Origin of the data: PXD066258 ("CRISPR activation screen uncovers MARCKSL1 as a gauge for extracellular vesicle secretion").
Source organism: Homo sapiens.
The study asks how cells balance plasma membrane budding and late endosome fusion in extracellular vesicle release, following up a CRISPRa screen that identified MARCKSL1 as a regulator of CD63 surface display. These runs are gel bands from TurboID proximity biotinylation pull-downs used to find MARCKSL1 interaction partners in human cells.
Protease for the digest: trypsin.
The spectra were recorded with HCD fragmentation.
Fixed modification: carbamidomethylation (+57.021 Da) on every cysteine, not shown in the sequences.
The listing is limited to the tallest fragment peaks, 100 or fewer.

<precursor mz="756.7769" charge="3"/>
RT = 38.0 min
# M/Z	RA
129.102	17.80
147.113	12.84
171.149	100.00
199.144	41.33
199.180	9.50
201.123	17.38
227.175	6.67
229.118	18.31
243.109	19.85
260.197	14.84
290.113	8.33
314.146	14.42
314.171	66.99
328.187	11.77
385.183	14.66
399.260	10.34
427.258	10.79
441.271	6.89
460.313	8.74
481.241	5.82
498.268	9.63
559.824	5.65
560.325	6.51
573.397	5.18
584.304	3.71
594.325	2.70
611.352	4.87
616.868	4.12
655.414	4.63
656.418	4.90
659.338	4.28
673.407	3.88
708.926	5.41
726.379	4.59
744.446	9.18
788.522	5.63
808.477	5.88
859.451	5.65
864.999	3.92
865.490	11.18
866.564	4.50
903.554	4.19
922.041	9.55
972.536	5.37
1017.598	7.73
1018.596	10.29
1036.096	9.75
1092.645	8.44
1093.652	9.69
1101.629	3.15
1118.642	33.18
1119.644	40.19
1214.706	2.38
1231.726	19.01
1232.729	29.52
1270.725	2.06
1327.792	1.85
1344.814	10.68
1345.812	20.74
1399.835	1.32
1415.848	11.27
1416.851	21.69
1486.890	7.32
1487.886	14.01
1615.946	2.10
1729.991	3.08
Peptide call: VVDLLNQAALITNDSKITVLK
P(correct): 0.99
Monoisotopic mass: 2267.3100 Da
Precursor error: -0.5 ppm
Backbone bonds with an ion: 16 of 20
Protein match: Symplekin (SYMPK, Q92797)
Location: 36-56
Fragment matches: 147.113 = y1, 260.197 = y2, 460.313 = y4, 573.397 = y5, 788.522 = y7, 903.554 = y8, 1017.598 = y9, 1118.642 = y10, 559.824 = y10^2, 1231.726 = y11, 1344.814 = y12, 1415.848 = y13, 1486.890 = y14, 864.999 = y16^2, 199.144 = b2, 314.171 = b3, 427.258 = b4, 129.102 = y1-18, 1214.706 = y11-17, 1327.792 = y12-17, 171.149 = a2, 399.260 = a4, 199.180 = int. LL-28, 201.123 = int. TV, 227.175 = int. LL, 229.118 = int. DL, 243.109 = int. NQ, 314.146 = int. NQA, 328.187 = int. VDL, 385.183 = int. NQAA, 441.271 = int. VDLL, 560.325 = y10^2 iso1, 1119.644 = y10 iso1